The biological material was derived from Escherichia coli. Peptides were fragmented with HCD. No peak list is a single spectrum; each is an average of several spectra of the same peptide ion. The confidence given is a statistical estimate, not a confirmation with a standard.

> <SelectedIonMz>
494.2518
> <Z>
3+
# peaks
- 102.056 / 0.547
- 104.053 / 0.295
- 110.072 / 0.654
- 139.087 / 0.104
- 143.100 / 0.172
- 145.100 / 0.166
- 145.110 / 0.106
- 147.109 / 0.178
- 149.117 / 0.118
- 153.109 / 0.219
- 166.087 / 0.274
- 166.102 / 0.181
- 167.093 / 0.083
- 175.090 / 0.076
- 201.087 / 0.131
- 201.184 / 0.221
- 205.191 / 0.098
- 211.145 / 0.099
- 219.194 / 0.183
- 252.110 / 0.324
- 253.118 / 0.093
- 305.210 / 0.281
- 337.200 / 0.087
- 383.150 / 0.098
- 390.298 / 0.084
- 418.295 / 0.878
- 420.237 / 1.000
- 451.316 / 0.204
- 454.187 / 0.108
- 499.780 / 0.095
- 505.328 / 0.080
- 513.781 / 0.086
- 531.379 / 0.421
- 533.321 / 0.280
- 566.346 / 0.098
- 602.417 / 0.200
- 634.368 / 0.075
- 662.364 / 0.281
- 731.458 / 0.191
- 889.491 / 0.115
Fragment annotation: 166.087 is y1, 253.118 is y2, 420.237 is b1, 533.321 is b2, 662.364 is b3, 889.491 is b6, 513.781 is b7(2+), 505.328 is a2, 634.368 is a3, 252.110 is int(GGH), 383.150 is int(GGHM), 102.056 is imm. E, 104.053 is imm. M, 110.072 is imm. H, 305.210 is cleaved tag, 167.093 is y1+i
First choice: (itraq8)-DLELGGHMASF [confident]
Share of listed intensity explained: 51%
Bonds covered: 7 of 10
From protein: Pyruvate dehydrogenase E1 component (aceE, P0AFG8)
Protein positions: 101-111